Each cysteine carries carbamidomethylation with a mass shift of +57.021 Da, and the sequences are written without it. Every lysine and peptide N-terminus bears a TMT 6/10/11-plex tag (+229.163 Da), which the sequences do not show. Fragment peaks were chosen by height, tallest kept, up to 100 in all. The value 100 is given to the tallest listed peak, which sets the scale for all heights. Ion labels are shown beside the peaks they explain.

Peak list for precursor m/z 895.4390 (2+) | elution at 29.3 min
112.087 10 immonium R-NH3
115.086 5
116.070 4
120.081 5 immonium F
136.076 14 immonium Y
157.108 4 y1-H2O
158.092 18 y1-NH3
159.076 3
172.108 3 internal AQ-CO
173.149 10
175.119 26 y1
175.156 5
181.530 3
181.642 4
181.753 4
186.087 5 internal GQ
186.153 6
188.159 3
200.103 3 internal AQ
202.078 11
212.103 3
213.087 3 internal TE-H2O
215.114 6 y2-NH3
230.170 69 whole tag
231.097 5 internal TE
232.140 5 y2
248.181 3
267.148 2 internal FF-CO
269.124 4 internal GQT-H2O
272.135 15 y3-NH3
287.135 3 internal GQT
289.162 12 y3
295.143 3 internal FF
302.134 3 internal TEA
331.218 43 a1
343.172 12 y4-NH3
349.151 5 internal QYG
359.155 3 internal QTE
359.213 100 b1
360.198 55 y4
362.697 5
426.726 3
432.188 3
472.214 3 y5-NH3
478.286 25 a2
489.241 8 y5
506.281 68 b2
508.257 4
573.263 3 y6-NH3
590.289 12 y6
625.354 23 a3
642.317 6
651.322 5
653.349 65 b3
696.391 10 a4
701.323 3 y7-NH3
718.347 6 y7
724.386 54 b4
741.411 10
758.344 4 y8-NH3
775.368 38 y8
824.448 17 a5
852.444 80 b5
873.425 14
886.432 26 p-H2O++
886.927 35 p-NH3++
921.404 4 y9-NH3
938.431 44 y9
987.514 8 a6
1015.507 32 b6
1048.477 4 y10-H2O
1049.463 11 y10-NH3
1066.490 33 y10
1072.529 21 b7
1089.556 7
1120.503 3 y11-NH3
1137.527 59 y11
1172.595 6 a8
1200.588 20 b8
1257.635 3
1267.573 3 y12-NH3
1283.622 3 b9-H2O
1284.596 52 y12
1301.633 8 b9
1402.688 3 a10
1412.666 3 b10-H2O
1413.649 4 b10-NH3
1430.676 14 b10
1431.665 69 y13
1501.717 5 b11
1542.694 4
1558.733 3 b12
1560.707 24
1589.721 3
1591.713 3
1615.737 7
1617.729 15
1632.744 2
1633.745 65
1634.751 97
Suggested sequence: EFFAQYGQTEAGGR (near certain, 99%)
Modified residues: only the fixed ones | Formula: C77[13C]4H117N20[15N]O25 | Monoisotopic mass: 1788.8634 Da | Mass error: +0.0 ppm | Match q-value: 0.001 | Protein match: Long-chain fatty acid--CoA ligase (EU348_10520, A0A411DMK1)

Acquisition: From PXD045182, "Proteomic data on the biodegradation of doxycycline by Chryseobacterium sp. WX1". Organism: Chryseobacterium sp. P567. Conditions of this sample: strain: WX1; material: cells; time: 24 h; medium: doxycycline degradation medium. The digesting enzyme was trypsin. Fragmentation was carried out by HCD, with Orbitrap Exploris 480 as the instrument.